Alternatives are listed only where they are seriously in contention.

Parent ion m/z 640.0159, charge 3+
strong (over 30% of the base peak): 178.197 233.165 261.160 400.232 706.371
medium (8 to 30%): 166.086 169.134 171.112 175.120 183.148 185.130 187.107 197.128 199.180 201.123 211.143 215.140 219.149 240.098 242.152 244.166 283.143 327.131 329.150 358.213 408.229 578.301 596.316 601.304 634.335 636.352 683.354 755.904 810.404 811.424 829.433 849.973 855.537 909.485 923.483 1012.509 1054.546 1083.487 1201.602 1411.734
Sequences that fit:
* FLFVPLFMLC(+71.04)HVPQR: 90%
Elemental formula: C93H140N22O18S2 | Explained intensity: 64% | Bond coverage: 10 of 14 | Species: Homo sapiens | Residues the ladder does not order: F1-L2, P5-L6, H11-V12, P13-Q14
Peak assignments:
169.134 int. VP-CO
175.120 y1
183.148 int. PL-CO
197.128 int. VP
211.143 int. PL
233.165 a2
261.160 b2
358.213 int. PLF
400.232 y3
408.229 b3
601.304 y9(2+)
634.335 precursor-NH3(3+)
636.352 y5
706.371 y11(2+)
755.904 y12(2+)
810.404 y6
829.433 y13(2+)
923.483 y7
1054.546 y8
1201.602 y9
1411.734 y11

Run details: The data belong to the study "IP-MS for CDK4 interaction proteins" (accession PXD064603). organism=Homo sapiens. Recorded for this sample: strain: HEK-293T; material: cells; genotype: Flag-CDK4 overexpression; treatment: anti-Flag immunoprecipitation; time: 48 h after transfection; extract: Flag M2-agarose pull-down, SDS-PAGE. Protease used: trypsin. The spectra come from Orbitrap Fusion Lumos, and fragmentation was by HCD.